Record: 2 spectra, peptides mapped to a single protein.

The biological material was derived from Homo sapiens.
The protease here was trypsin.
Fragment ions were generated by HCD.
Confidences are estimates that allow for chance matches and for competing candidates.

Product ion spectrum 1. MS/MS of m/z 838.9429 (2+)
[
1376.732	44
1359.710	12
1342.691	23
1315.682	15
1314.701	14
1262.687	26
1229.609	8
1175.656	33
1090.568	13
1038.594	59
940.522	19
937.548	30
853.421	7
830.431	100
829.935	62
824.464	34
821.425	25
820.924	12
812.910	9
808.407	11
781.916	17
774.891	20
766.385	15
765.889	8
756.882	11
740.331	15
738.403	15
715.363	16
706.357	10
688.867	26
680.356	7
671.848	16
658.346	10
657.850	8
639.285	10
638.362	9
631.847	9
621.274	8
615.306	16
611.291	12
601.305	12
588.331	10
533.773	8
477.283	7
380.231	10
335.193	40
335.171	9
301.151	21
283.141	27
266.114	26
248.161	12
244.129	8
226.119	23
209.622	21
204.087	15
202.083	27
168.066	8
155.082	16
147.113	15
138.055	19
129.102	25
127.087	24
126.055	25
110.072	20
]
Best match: NSVNSHTIGRYISTK
Certainty: near certain
Alternative assignments: none in contention
Peak labels: 110.072 = immonium H, 129.102 = y1-H2O, 147.113 = y1, 202.083 = b2, 248.161 = y2, 283.141 = b3-H2O, 301.151 = b3, 335.193 = y3, 533.773 = b10^2, 588.331 = y10^2, 611.291 = a6, 615.306 = b11^2, 621.274 = b6-H2O, 631.847 = y11^2, 639.285 = b6, 671.848 = b12^2, 680.356 = y12-NH3^2, 688.867 = y12^2, 706.357 = b13-H2O^2, 715.363 = b13^2, 738.403 = y13^2, 740.331 = b7, 756.882 = b14-H2O^2, 765.889 = b14^2, 766.385 = b14^2+i, 781.916 = y14^2, 824.464 = y7, 829.935 = precursor-H2O^2, 830.431 = precursor-NH3^2, 853.421 = b8, 937.548 = y8, 1038.594 = y9, 1175.656 = y10, 1229.609 = b11, 1262.687 = y11, 1314.701 = a12, 1342.691 = b12, 1359.710 = y12-NH3, 1376.732 = y12

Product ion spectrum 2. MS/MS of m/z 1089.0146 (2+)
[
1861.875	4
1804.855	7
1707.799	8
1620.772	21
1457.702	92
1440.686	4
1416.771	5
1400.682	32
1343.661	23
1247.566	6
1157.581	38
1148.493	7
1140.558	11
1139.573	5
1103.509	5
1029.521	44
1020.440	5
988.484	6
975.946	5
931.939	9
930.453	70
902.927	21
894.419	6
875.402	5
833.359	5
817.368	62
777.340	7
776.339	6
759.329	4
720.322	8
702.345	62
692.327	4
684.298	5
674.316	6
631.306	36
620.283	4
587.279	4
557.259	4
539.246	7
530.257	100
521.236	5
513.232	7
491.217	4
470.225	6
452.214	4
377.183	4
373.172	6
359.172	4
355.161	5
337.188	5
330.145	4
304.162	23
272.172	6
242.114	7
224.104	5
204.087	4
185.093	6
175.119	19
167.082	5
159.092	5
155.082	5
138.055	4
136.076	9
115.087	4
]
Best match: SDLGPSYGGWQVLDATPQ[Deamidated]ER
Certainty: near certain
Alternative assignments: none in contention
Peak labels: 136.076 = immonium Y, 155.082 = internal GP, 159.092 = immonium W, 167.082 = internal PS-H2O, 175.119 = y1, 185.093 = internal PS, 224.104 = internal GPS-H2O, 242.114 = internal GPS, 304.162 = y2, 355.161 = b4-H2O, 373.172 = b4, 452.214 = b5-H2O, 470.225 = b5, 513.232 = y4-NH3, 530.257 = y4, 539.246 = b6-H2O, 557.259 = b6, 631.306 = y5, 692.327 = y12-NH3^2, 702.345 = y6, 720.322 = b7, 759.329 = b8-H2O, 777.340 = b8, 817.368 = y7, 894.419 = y16-NH3^2, 902.927 = y16^2, 930.453 = y8, 1020.440 = b10, 1029.521 = y9, 1139.573 = y10-H2O, 1140.558 = y10-NH3, 1148.493 = b11, 1157.581 = y10, 1247.566 = b12, 1343.661 = y11, 1400.682 = y12, 1440.686 = y13-NH3, 1457.702 = y13, 1620.772 = y14, 1707.799 = y15, 1804.855 = y16, 1861.875 = y17

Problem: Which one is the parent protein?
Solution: Protein-glutamine gamma-glutamyltransferase E (TGM3, Q08188).

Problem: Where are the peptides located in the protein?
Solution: SDLGPSYGGWQVLDATPQER (341-360), NSVNSHTIGRYISTK (412-426).

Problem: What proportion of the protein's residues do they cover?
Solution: That is 35 of 693 residues, so 5%.